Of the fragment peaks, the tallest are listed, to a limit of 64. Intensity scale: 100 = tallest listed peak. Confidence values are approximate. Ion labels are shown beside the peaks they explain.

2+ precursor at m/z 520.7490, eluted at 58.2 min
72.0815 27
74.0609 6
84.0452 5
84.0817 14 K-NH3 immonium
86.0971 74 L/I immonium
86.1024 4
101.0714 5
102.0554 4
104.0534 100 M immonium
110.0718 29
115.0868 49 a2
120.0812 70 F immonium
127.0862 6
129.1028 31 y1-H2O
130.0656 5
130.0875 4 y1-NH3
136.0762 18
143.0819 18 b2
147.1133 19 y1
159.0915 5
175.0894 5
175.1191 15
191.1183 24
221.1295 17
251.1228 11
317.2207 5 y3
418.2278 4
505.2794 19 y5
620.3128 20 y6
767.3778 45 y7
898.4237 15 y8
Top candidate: AAMFDGMGIK
Conf.: high, 99%
Elemental formula: C45H73N11O13S2
Mass error: +0.4 ppm
Share of listed intensity explained: 72%
Bonds covered: 6 of 9
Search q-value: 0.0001
Measured neutral mass: 1039.483 Da
Residues whose order the peaks leave open: G6-M7, G8-I9

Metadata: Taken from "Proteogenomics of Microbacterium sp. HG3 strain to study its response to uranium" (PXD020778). Derived from Microbacterium sp. Experimental condition: strain: HG3. The digest was prepared with trypsin. Source instrument: Q Exactive HF.